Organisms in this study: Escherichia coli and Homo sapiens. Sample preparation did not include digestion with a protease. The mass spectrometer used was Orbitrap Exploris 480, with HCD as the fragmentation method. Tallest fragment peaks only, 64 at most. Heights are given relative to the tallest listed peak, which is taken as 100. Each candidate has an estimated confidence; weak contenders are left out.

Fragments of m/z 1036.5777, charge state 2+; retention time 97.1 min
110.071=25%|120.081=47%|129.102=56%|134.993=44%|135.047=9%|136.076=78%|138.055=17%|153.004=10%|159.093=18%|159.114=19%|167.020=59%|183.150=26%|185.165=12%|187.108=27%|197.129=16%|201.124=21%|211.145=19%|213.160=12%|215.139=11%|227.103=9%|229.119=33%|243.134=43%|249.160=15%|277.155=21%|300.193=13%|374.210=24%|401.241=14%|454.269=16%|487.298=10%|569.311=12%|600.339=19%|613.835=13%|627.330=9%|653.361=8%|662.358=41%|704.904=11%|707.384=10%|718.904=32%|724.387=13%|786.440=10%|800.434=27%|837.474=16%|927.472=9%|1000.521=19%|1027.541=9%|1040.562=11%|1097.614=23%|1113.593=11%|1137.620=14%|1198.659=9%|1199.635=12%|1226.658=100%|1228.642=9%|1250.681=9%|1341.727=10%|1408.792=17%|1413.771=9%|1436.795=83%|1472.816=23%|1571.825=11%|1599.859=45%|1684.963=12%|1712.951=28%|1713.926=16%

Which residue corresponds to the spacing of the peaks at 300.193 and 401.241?
A difference of 101.048 is observed; it matches threonine (T), residue mass 101.048.

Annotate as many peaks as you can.
immonium Y	136.076
a(2)	159.114
PI-CO internal	183.150
VL-CO internal	185.165
b(2)	187.108
LT-H2O internal	197.129
VE-CO internal	201.124
PI internal	211.145
VL internal	213.160
LT internal	215.139
EP internal	227.103
VE internal	229.119
y(2)-H2O	243.134
IY-CO internal	249.160
IY internal	277.155
b(3)	300.193
PIY internal	374.210
b(4)	401.241
b(5)-H2O	454.269
b(6)	600.339
b(11)^2	613.835
PRLME internal	627.330
b(12)-H2O^2	653.361
b(12)^2	662.358
b(13)^2	718.904
PRLMEP internal	724.387
b(14)^2	800.434
b(10)	1097.614
a(11)	1198.659
b(11)	1226.658
a(13)	1408.792
b(13)	1436.795
y(12)	1472.816
b(14)	1599.859
b(15)	1712.951

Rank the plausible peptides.
SVLTAQPRLMEPIYLVEI
ID confidence: firm